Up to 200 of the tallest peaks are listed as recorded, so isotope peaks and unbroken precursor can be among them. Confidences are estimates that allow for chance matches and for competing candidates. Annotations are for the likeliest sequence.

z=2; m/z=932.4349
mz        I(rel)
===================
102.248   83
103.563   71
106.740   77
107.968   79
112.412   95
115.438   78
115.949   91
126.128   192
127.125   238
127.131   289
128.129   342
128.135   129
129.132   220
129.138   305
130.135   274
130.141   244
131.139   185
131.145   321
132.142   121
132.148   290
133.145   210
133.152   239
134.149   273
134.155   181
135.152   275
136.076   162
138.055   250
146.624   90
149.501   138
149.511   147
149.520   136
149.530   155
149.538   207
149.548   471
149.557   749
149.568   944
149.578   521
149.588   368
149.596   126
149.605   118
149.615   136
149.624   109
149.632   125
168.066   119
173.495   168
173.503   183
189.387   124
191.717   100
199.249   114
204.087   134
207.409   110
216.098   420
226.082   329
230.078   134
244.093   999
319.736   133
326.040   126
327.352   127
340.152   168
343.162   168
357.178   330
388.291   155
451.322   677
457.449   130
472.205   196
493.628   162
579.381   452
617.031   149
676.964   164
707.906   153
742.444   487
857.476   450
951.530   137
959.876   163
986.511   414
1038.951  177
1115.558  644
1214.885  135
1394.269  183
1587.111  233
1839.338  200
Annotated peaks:
451.322 → y1 +K[+304.2071]
579.381 → y2 +Q
742.444 → y3 +Y
857.476 → y4 +D
986.511 → y5 +E
1115.558 → y6 +E
244.093 → b2 +NE
357.178 → b3 +I
472.205 → b4 +D
226.082 → b2-H2O
340.152 → b3-NH3
216.098 → a2
343.162 → int. IDN
136.076 → immonium Y
126.128 → tag reporter
127.125 → tag reporter
127.131 → tag reporter
128.129 → tag reporter
128.135 → tag reporter
129.132 → tag reporter
129.138 → tag reporter
130.135 → tag reporter
130.141 → tag reporter
131.139 → tag reporter
131.145 → tag reporter
132.142 → tag reporter
132.148 → tag reporter
133.145 → tag reporter
133.152 → tag reporter
134.149 → tag reporter
134.155 → tag reporter
135.152 → tag reporter
Best match: NEIDNYEEDYQK[+304.2071] - 0.99
PTMs: a TMTpro tag on K12
Chemical formula: C74[13C]7H119N17[15N]2O31
Monoisotopic mass: 1862.8495 Da
Error: +3.1 ppm
Taxon: Mus musculus
Neutral mass: 1862.855 Da
Stretches of unproven order: N1-E2, N5-Y6

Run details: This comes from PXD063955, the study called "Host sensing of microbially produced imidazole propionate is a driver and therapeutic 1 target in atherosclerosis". The analysed material came from Mus musculus. Digestion protease: trypsin. Spectra were acquired by HCD fragmentation; the instrument was Orbitrap Fusion.